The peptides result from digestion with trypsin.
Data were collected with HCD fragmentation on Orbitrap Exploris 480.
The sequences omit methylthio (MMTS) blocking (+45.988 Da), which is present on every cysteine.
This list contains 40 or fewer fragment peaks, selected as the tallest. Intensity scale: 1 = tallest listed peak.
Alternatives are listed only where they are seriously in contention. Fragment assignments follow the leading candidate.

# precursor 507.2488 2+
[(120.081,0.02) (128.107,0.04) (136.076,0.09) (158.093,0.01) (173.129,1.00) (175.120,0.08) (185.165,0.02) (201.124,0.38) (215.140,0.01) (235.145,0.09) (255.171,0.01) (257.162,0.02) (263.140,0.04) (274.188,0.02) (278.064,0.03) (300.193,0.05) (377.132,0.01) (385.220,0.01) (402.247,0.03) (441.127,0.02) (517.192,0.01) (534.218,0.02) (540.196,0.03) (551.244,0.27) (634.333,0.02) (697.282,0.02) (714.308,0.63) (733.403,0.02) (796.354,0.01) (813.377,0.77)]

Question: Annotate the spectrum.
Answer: 136.076 imm(Y); 158.093 y1-NH3; 173.129 a2; 175.120 y1; 201.124 b2; 235.145 internal-VY-CO; 257.162 y2-NH3; 263.140 internal-VY; 274.188 y2; 278.064 internal-CQ; 300.193 b3; 377.132 internal-CQV; 385.220 y3-NH3; 402.247 y3; 441.127 internal-YCQ; 534.218 y4-NH3; 540.196 internal-VYCQ; 551.244 y4; 697.282 y5-NH3; 714.308 y5; 796.354 y6-NH3; 813.377 y6

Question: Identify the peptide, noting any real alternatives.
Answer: SIVYCQVR
Match confidence: firm

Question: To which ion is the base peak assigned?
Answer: The signal at m/z 173.129 is annotated a2: the first 2 residues (SI), charge 1+, minus CO.

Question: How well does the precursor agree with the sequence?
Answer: Referenced to the computed m/z of 507.2490, the error is -0.4 ppm.

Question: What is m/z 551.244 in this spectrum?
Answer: The identity of the m/z 551.244 peak is y4: the last 4 residues (CQVR), charge 1+.

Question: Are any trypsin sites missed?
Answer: No missed sites.